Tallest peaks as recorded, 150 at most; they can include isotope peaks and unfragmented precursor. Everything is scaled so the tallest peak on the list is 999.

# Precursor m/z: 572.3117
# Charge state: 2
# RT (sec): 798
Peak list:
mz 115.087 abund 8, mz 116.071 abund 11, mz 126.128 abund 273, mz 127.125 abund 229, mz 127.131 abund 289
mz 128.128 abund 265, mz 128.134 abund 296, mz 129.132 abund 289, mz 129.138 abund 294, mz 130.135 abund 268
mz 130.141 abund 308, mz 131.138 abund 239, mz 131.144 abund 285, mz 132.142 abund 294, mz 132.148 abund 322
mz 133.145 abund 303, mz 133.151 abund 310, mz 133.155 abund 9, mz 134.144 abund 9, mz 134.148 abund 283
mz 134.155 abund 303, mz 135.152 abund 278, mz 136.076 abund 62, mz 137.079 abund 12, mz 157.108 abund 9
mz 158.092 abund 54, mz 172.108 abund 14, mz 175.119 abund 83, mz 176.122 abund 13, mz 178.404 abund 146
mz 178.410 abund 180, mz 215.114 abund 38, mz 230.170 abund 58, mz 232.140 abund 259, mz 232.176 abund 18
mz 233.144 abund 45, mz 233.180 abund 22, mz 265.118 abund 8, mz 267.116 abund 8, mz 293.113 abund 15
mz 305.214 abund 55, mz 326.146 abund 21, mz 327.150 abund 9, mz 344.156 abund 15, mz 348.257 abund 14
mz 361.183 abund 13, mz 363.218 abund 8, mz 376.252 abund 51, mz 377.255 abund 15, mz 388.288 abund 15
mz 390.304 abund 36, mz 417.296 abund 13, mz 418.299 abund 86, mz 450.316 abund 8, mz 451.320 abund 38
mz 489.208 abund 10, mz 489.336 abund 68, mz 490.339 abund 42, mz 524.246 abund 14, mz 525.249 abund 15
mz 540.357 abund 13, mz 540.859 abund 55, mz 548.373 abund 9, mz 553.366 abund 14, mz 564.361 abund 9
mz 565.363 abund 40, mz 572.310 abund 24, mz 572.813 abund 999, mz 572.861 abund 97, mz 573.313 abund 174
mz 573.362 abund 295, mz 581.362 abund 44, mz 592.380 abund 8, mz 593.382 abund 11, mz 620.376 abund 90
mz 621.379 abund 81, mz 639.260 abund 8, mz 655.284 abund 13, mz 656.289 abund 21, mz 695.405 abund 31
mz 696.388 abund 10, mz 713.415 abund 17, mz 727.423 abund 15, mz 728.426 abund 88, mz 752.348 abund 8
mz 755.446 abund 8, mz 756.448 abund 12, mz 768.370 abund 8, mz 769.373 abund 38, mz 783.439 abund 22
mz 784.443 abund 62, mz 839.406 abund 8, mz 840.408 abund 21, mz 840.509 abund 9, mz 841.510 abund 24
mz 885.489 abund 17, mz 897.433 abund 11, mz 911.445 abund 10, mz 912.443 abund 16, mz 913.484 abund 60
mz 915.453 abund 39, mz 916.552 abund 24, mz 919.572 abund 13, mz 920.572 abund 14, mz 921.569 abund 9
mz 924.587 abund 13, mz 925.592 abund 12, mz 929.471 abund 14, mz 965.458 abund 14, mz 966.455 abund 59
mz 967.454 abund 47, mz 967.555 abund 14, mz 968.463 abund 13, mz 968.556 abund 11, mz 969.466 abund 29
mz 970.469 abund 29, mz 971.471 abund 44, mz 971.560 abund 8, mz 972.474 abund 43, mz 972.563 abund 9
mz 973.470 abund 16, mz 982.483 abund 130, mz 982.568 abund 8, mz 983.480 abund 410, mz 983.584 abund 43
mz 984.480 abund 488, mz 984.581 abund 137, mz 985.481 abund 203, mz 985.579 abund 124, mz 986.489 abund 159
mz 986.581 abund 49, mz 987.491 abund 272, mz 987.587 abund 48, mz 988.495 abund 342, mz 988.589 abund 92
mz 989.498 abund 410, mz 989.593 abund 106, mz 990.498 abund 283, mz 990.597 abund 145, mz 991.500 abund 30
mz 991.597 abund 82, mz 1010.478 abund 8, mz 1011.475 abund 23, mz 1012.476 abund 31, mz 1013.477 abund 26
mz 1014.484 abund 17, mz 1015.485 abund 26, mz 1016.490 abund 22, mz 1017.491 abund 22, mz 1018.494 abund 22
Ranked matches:
  (+304.21)-ALMYEGR - 99%
Theoretical neutral mass: 1142.6079 Da
Bonds covered: 6 of 6
Source protein: Bifunctional 3'-phosphoadenosine 5'-phosphosulfate synthase 1 (PAPSS1, O43252)
Species: Homo sapiens
Specificity: one end was not made by the enzyme
Assignments:
- tag reporter, 126.128
- tag reporter, 127.125
- tag reporter, 127.131
- tag reporter, 128.128
- tag reporter, 128.134
- tag reporter, 129.132
- tag reporter, 129.138
- tag reporter, 130.135
- tag reporter, 130.141
- tag reporter, 131.138
- tag reporter, 131.144
- tag reporter, 132.142
- tag reporter, 132.148
- tag reporter, 133.145
- tag reporter, 133.151
- tag reporter, 133.155
- tag reporter, 134.144
- tag reporter, 134.148
- tag reporter, 134.155
- tag reporter, 135.152
- Y immonium, 136.076
- Y immonium isotope, 137.079
- y(1)-H2O, 157.108
- y(1)-NH3, 158.092
- y(1), 175.119
- y(1) isotope, 176.122
- y(2)-NH3, 215.114
- y(2), 232.140
- y(2) isotope, 233.144
- cleaved tag, 305.214
- y(3)-NH3, 344.156
- a(1), 348.257
- y(3), 361.183
- b(1), 376.252
- b(1) isotope, 377.255
- b(2), 489.336
- b(2) isotope, 490.339
- y(4), 524.246
- p++, 572.310
- a(3), 592.380
- b(3), 620.376
- y(5), 655.284
- a(4), 755.446
- y(6), 768.370
- b(4), 783.439

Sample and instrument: Biological source: Homo sapiens. Protease for the digest: trypsin. Mass spectrometer Orbitrap Fusion Lumos, fragmentation HCD.